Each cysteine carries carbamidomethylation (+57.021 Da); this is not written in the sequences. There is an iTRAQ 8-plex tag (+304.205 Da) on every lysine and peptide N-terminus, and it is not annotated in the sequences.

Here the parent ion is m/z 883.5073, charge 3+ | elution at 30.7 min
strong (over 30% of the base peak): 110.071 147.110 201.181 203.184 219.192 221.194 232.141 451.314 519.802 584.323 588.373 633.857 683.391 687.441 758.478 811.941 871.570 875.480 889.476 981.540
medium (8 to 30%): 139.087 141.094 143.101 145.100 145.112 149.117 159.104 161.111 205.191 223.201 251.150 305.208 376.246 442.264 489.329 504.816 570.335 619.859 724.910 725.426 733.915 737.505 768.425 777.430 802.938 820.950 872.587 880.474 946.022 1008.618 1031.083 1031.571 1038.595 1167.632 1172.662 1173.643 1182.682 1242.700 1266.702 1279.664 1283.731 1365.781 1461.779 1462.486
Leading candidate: KGEDEVVTSSHLAVHK
ID confidence: almost certain, 99%
Next best: nothing close
Modifications: only the fixed ones | Molecular formula: C95[13C]21H194N31[15N]3O35 | Theoretical neutral mass: 2647.5061 Da | Cleavages seen: 13 of 15 | Observed mass: 2647.500 Da
What each peak is: y1 451.314 | y2 588.373 | y4 758.478 | b5(2+) 584.323 | b6(2+) 633.857 | imm. H 110.071 | b7(2+) 683.391 | b4(2+) 519.802 | b10-H2O(2+) 811.941 | b13(2+) 981.540 | y3 687.441 | b11(2+) 889.476 | b1 737.505 | intact tag 305.208 | b11-H2O(2+) 880.474 | b12(2+) 946.022 | b4 1038.595 | b9-H2O(2+) 768.425 | b8(2+) 733.915 | b8-H2O(2+) 724.910 | y6 1008.618 | b10(2+) 820.950 | y9 1283.731 | b6 1266.702 | y6(2+) 504.816 | b7 1365.781 | b9(2+) 777.430 | y8 1182.682 | b5 1167.632 | int. HL 251.150

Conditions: The biological material was derived from Sus scrofa domesticus. Conditions of this sample: run type: fraction series; strain: Duroc x Landrace x Large White crossbred; material: longissimus dorsi skeletal muscle; multiplexed diets: control (1.31% lysine), lysine deficiency (0.83% lysine), lysine rescue, pooled reference; fraction: 10. Digested with trypsin. Fragmentation by HCD; spectra measured on Orbitrap Fusion.